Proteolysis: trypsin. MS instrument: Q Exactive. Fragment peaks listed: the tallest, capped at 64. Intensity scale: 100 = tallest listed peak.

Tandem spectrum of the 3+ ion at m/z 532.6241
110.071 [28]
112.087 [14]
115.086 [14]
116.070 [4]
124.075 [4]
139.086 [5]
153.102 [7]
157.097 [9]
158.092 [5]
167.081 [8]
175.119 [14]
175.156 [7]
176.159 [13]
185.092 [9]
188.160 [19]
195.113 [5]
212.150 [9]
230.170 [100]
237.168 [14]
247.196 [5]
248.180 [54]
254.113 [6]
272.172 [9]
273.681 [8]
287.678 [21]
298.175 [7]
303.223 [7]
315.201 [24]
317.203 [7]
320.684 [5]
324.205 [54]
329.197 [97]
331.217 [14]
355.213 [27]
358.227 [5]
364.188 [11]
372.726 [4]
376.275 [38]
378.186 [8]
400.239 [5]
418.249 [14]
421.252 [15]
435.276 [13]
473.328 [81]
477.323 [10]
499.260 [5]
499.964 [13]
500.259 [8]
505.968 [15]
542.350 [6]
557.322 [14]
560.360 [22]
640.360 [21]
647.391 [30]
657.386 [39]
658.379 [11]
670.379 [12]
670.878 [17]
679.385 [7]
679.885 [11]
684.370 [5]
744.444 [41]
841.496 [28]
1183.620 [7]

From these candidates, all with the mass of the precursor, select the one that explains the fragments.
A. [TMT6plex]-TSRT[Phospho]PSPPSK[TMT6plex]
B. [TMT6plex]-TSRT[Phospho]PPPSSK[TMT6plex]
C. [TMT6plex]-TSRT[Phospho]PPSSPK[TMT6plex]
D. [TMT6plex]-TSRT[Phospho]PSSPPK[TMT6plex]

Answer: C, [TMT6plex]-TSRT[Phospho]PPSSPK[TMT6plex].

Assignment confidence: 0.99
Fragment assignments: y1 376.275 | y2 473.328 | y2^2 237.168 | y3 560.360 | y4 647.391 | y5 744.444 | y5^2 372.726 | y6 841.496 | y6^2 421.252 | b1 331.217 | b2 418.249 | b3^2 287.678 | b4^2 378.186 | y3-H2O 542.350 | y3-NH3^2 272.172 | b2-H2O 400.239 | b3-NH3 557.322 | b4-H3PO4 657.386 | b4-H3PO4^2 329.197 | a1 303.223 | precursor-H3PO4^3 499.964 | int(PS-CO) 157.097 | int(PS-H2O) 167.081 | int(PS) 185.092 | int(PP) 195.113 | immonium R-NH3 112.087 | cleaved tag 230.170